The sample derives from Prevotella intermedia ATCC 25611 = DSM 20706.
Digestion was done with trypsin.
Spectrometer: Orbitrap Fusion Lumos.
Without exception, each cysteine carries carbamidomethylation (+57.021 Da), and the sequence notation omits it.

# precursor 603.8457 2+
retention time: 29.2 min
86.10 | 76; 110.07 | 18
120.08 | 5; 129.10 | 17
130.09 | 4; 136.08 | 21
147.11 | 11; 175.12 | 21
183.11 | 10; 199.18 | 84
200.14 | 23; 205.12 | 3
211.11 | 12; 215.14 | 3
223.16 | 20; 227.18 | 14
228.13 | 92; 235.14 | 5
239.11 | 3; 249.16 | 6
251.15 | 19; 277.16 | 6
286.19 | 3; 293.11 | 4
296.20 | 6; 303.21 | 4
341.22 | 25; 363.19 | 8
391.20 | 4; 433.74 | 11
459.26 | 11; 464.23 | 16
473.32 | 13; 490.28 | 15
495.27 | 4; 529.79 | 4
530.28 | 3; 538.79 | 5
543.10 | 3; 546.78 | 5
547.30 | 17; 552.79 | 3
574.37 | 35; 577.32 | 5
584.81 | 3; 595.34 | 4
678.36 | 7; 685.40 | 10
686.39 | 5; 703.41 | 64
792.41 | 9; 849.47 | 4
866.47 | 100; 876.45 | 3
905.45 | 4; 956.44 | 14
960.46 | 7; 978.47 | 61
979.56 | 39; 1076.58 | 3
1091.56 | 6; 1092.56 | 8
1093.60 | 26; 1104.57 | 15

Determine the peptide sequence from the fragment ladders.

With a charge of 2+, the precursor at m/z 603.8457 amounts to 1205.677 Da as a neutral molecule.

y series, C-terminal end first, starting from the mass of water plus a proton (19.018):
y1 175.12: +156.10 = R
y2 303.21: +128.09 = K
y4 473.32: +170.11 = possibly A + V, or G + L/I (order not shown)
y5 574.37: +101.05 = T
y6 703.41: +129.04 = E
y7 866.47: +163.06 = Y
y8 979.56: +113.09 = L/I
y9 1093.60: +114.04 = N
From: last y ion; to: whole peptide (MH+); difference: 113.08 = L/I

b ladder from the N-terminus, baseline proton = 1.007:
b2 228.13: +227.12 = possibly A + R, or L/I + N, or Q + V (order not shown)
b3 341.22: +113.09 = L/I

These singly charged ions give only part of the sequence: LNLYET[gap 170.11]KR. L stands for leucine or isoleucine, which have the same mass.

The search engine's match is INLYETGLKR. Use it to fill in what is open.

GL weighs 170.106, for the gap of 170.11.
Total: 1205.677 Da calculated, 1205.677 Da from the precursor.

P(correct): 99%
Assigned peaks: 86.10 imm. L/I, 136.08 imm. Y, 175.12 y1, 200.14 a2, 211.11 b2-NH3, 228.13 b2, 249.16 int LY-CO, 277.16 int LY, 286.19 y2-NH3, 293.11 int YE, 303.21 y2, 341.22 b3, 391.20 int NLY, 433.74 y7++, 473.32 y4, 490.28 y8++, 538.79 y9-NH3++, 547.30 y9++, 574.37 y5, 595.34 precursor-NH3++, 685.40 y6-H2O, 703.41 y6, 866.47 y7, 979.56 y8, 1076.58 y9-NH3, 1093.60 y9